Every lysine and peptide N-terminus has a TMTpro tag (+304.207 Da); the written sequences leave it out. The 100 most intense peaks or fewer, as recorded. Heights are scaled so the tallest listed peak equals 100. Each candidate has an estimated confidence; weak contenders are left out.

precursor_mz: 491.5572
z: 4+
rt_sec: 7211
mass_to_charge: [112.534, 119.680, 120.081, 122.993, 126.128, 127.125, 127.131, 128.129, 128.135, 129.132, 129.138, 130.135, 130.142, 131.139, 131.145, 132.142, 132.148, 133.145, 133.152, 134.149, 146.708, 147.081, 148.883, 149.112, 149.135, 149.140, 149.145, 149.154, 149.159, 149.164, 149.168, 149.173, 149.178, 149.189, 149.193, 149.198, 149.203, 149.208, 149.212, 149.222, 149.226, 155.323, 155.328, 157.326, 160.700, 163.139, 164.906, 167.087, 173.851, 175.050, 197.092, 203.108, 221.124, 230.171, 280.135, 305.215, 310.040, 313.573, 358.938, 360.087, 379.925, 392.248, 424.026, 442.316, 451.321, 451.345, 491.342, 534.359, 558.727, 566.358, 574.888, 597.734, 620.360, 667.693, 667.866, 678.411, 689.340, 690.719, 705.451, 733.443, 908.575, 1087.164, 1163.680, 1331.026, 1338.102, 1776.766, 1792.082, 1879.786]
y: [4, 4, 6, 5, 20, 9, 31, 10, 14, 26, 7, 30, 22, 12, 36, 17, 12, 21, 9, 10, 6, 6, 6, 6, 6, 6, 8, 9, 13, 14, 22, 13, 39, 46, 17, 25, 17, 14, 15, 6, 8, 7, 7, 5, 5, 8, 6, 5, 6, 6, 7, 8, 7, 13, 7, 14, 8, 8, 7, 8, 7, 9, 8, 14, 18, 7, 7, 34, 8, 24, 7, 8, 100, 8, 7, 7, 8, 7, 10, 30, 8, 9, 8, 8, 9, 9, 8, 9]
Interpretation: SLDLVTM[+15.9949]KK (confidence 0.99)
Mods: oxidation on M7 | Calculated monoisotopic mass: 1962.2005 Da | Precursor mass error: -0.4 ppm | Share of listed intensity explained: 47%
Peak labels: 620.360 (b3), 131.145 (reporter ion), 534.359 (y4-64(2+)), 127.131 (reporter ion), 130.135 (reporter ion), 733.443 (b4), 129.132 (reporter ion), 566.358 (y4(2+)), 130.142 (reporter ion), 133.145 (reporter ion), 126.128 (reporter ion), 451.321 (y1), 132.142 (reporter ion), 128.135 (reporter ion), 305.215 (intact tag), 442.316 (y2(2+)), 131.139 (reporter ion), 132.148 (reporter ion), 128.129 (reporter ion), 134.149 (reporter ion), 705.451 (a4), 392.248 (b1), 127.125 (reporter ion), 133.152 (reporter ion), 129.138 (reporter ion)

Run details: The sample was prepared from Mus musculus. Experimental condition: strain: Ts65Dn x B6C3F1 offspring; material: cerebral cortex synaptic fraction; extract: Triton-insoluble synaptic fraction. Protease: trypsin. The instrument was Orbitrap Fusion.